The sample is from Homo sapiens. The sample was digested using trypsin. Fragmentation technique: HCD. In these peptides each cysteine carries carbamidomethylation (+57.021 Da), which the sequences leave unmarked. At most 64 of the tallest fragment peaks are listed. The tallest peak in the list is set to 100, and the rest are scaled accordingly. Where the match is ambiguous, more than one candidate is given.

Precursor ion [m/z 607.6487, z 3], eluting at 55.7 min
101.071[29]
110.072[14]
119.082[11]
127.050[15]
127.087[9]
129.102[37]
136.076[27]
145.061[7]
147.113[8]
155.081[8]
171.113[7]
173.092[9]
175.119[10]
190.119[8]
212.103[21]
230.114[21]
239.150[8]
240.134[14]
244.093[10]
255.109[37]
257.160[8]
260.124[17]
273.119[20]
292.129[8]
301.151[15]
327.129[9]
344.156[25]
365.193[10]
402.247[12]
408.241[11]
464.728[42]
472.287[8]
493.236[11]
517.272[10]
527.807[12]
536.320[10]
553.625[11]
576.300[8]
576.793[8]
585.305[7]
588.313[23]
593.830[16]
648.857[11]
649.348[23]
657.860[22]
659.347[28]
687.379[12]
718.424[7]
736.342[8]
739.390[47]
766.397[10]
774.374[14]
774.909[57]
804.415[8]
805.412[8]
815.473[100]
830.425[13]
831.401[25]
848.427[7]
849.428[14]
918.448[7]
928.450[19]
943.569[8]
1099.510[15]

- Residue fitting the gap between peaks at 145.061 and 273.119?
  The distance between the peaks is 128.058, which fits the residue mass of glutamine (Q), 128.059.

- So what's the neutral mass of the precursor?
  The m/z less the proton mass (1.00728), all multiplied by 3, is 1819.924 Da.

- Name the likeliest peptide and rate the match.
  1. (carb)-TQAYQDQKPGTSGLRK, confident, 99%

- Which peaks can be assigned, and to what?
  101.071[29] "imm(Q)"
110.072[14] "?"
119.082[11] "?"
127.050[15] "?"
127.087[9] "int(PG-CO)"
129.102[37] "y1-H2O"
136.076[27] "imm(Y)"
145.061[7] "b1"
147.113[8] "y1"
155.081[8] "int(PG)"
171.113[7] "int(GL)"
173.092[9] "?"
175.119[10] "?"
190.119[8] "?"
212.103[21] "?"
230.114[21] "?"
239.150[8] "?"
240.134[14] "?"
244.093[10] "int(QD)"
255.109[37] "b2-H2O"
257.160[8] "int(QK)"
260.124[17] "?"
273.119[20] "b2"
292.129[8] "int(YQ)"
301.151[15] "?"
327.129[9] "b3-NH3"
344.156[25] "b3"
365.193[10] "?"
402.247[12] "?"
408.241[11] "y8 2+"
464.728[42] "?"
472.287[8] "y9 2+"
493.236[11] "?"
517.272[10] "?"
527.807[12] "y10-NH3 2+"
536.320[10] "y10 2+"
553.625[11] "?"
576.300[8] "?"
576.793[8] "?"
585.305[7] "?"
588.313[23] "?"
593.830[16] "y11 2+"
648.857[11] "y12-H2O 2+"
649.348[23] "y12-NH3 2+"
657.860[22] "y12 2+"
659.347[28] "?"
687.379[12] "?"
718.424[7] "y7"
736.342[8] "?"
739.390[47] "y13 2+"
766.397[10] "y14-NH3 2+"
774.374[14] "?"
774.909[57] "y14 2+"
804.415[8] "?"
805.412[8] "?"
815.473[100] "y8"
830.425[13] "y15-NH3 2+"
831.401[25] "?"
848.427[7] "?"
849.428[14] "?"
918.448[7] "?"
928.450[19] "?"
943.569[8] "y9"
1099.510[15] "?"

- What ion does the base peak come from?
  m/z 815.473 is assigned as y8, that is, the last 8 residues (PGTSGLRK), charge 1+.

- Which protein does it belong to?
  Phosphoglucomutase-1 (PGM1, P36871), residues 9 to 24.

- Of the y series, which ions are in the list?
  y1, y7, y8, y9, y10, y11, y12, y13 and y14.